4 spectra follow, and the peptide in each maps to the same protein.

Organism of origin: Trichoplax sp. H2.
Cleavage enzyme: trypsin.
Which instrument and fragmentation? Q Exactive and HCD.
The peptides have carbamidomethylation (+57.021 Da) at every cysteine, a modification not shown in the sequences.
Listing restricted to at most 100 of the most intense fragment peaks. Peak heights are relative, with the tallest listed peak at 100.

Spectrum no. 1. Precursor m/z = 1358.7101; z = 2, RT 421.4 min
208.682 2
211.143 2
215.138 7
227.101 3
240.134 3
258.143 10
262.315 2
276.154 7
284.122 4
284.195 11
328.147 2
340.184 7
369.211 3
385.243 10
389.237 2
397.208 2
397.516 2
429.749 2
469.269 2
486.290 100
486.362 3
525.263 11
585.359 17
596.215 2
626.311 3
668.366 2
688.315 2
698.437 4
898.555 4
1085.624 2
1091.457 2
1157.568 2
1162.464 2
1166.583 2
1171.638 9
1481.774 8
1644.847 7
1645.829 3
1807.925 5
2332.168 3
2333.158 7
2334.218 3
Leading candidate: GLITPEGLQYYFYSADSLIVPLEK
How sure: firm
Close rivals: none close
Explained peaks: 486.290 y4 | 585.359 y5 | 284.195 b3 | 525.263 int(PEGLQ) | 385.243 b4 | 258.143 y2-H2O | 1171.638 y11 | 1481.774 y13 | 276.154 y2 | 215.138 int(IT) | 2333.158 y20 iso1 | 340.184 int(PLE) | 1644.847 y14 | 1807.925 y15 | 698.437 y6 | 898.555 y8 | 284.122 int(PEG) | 227.101 int(PE) | 2332.168 y20 | 1166.583 y20++ | 1157.568 y20-H2O++ | 469.269 y4-NH3 | 668.366 b7 | 389.237 y3 | 211.143 int(PL) | 328.147 int(TPE) | 397.208 int(PEGL)

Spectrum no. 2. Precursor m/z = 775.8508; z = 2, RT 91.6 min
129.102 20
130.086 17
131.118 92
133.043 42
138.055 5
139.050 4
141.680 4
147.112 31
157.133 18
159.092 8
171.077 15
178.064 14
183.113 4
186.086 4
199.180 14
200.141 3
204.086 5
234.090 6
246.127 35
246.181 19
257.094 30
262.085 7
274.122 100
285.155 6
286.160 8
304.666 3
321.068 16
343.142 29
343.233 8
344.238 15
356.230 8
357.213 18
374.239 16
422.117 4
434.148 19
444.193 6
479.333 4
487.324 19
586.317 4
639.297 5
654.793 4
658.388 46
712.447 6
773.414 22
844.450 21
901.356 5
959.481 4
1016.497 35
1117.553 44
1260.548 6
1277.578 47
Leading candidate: LCCTGDADGNIQVK
How sure: firm
Close rivals: none close
Explained peaks: 274.122 b2 | 1277.578 y12 | 658.388 y6 | 1117.553 y11 | 133.043 C(cam) immonium | 1016.497 y10 | 246.127 a2 | 147.112 y1 | 773.414 y7 | 844.450 y8 | 129.102 y1-H2O | 487.324 y4 | 434.148 b3 | 246.181 y2 | 357.213 y3-NH3 | 130.086 y1-NH3 | 374.239 y3 | 321.068 int(CC) | 356.230 y3-H2O | 262.085 int(CT) | 285.155 int(GNI) | 1260.548 y12-NH3 | 234.090 int(CT-CO) | 639.297 y12++ | 959.481 y9 | 422.117 int(CCT)

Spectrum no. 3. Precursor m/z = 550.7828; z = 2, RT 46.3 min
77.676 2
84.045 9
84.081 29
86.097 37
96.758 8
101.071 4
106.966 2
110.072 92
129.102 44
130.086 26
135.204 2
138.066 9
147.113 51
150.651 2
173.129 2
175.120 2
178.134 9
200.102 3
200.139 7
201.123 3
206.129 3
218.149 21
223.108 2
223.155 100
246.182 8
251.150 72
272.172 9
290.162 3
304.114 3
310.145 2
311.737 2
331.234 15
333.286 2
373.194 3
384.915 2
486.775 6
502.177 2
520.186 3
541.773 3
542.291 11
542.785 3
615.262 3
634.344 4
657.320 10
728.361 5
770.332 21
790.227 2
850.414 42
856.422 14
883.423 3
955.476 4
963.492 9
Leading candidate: HISESTDIAK
How sure: firm
Close rivals: none close
Explained peaks: 223.155 a2 | 110.072 H immonium | 251.150 b2 | 147.113 y1 | 129.102 y1-H2O | 850.414 y8 | 86.097 L/I immonium | 84.081 K-NH3 immonium | 130.086 y1-NH3 | 218.149 y2 | 770.332 b7 | 331.234 y3 | 84.045 E-H2O immonium | 963.492 y9 | 200.139 y2-H2O | 634.344 y6 | 201.123 y2-NH3 | 883.423 b8 | 541.773 precursor-H2O++ | 304.114 int(SES) | 373.194 y7-H2O++

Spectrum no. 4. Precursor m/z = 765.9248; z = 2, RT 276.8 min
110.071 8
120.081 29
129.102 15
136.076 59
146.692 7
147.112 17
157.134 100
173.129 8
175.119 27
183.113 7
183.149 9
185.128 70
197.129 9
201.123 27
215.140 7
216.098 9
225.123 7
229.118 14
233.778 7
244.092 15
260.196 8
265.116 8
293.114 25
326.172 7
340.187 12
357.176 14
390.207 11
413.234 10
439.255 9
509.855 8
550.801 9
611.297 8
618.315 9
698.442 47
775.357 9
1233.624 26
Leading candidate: AIIDQYEPLEVLK
How sure: firm
Close rivals: none close
Explained peaks: 157.134 a2 | 185.128 b2 | 136.076 Y immonium | 698.442 y6 | 201.123 int(ID-CO) | 1233.624 y10 | 293.114 int(YE) | 147.112 y1 | 244.092 int(DQ) | 129.102 y1-H2O | 357.176 int(IDQ) | 229.118 int(ID) | 340.187 int(EPL) | 413.234 b4 | 216.098 int(DQ-CO) | 550.801 y9-H2O++ | 439.255 int(PLEV) | 265.116 int(YE-CO) | 260.196 y2

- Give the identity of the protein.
  1-phosphatidylinositol 4,5-bisphosphate phosphodiesterase (TRIADDRAFT_61894, B3SC97, Trichoplax adhaerens).

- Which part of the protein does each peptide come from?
  LCCTGDADGNIQVK (121-134), AIIDQYEPLEVLK (236-248), GLITPEGLQYYFYSADSLIVPLEK (251-274), HISESTDIAK (1013-1022).

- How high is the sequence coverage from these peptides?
  61 of its 1160 residues (5%).